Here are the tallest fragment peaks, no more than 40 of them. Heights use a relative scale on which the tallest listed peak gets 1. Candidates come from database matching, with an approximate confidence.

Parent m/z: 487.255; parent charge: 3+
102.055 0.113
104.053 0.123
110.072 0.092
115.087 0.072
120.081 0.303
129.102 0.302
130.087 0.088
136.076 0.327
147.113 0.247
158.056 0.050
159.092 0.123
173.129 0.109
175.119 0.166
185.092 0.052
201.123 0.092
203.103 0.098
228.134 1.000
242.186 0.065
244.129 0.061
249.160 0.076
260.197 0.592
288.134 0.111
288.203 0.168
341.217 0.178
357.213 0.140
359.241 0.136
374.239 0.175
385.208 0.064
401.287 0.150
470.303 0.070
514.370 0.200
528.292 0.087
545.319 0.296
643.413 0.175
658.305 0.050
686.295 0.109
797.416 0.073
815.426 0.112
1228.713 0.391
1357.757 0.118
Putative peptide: KDPSEEMEILLR (very strong)
Theoretical neutral mass: 1458.7388 Da
Matched intensity: 19%
Cleavages seen: 7 of 11
Protein: non-specific serine/threonine protein kinase (NEMVEDRAFT_v1g135493, A7SWM6)
Location: 392-403
Order taken from the database: K1-D2, P3-E6
Annotated peaks: 175.119 y1+, 288.203 y2+, 401.287 y3+, 514.370 y4+, 643.413 y5+, 244.129 b2+, 686.295 b6+, 658.305 a6+, 102.055 imm. E, 104.053 imm. M

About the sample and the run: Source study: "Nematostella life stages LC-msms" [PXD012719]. Sample origin: Nematostella vectensis. The peptides result from digestion with trypsin. The instrument used was Q Exactive. Processing: isotope clusters collapsed and converted to charge 1; other peaks left as measured.